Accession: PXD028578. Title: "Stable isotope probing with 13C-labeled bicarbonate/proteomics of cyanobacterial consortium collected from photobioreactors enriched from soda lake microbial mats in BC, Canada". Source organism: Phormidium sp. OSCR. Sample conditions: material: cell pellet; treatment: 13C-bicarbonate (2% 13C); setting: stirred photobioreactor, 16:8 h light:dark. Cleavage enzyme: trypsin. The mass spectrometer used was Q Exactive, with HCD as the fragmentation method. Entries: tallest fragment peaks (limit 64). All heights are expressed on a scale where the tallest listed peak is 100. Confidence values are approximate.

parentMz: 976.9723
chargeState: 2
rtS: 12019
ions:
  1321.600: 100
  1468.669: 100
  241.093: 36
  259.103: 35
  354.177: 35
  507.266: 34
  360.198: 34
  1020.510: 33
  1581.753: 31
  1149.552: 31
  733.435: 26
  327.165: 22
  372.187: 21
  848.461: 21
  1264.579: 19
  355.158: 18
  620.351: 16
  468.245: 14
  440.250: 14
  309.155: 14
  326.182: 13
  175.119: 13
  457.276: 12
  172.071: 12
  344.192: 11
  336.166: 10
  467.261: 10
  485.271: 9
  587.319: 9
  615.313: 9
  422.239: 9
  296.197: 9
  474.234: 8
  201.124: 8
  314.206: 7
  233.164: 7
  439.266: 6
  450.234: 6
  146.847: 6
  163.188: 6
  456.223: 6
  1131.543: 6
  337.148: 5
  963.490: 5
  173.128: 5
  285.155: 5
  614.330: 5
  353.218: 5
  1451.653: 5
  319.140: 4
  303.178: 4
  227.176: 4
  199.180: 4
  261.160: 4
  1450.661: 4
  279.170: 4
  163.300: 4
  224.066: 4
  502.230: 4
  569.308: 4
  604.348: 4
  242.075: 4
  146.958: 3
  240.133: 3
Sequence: GNSLLFGDEGN(+0.98)DLLFGQR (confidence 0.99)
Elemental formula: C85H129N23O30; Calculated mass: 1951.9276 Da
Peak assignments: b2+ 172.071, internal SL-CO 173.128, y1+ 175.119, internal LL-CO 199.180, internal SL 201.124, internal LL 227.176, internal LF-CO 233.164, b3-H2O+ 241.093, b3-NH3+ 242.075, b3+ 259.103, internal LF 261.160, internal SLL-H2O 296.197, y2+ 303.178, internal SLL 314.206, a4+ 344.192, b4-H2O+ 354.177, b4-NH3+ 355.158, y3+ 360.198, b4+ 372.187, a5+ 457.276, b5-H2O+ 467.261, b5-NH3+ 468.245, b5+ 485.271, y4+ 507.266, b6-H2O+ 614.330, b6-NH3+ 615.313, y5+ 620.351, y6+ 733.435, y7+ 848.461, y8+ 963.490, y9+ 1020.510, y10-H2O+ 1131.543, y10+ 1149.552, y11+ 1264.579, y12+ 1321.600, y13-H2O+ 1450.661, y13-NH3+ 1451.653, y13+ 1468.669, y14+ 1581.753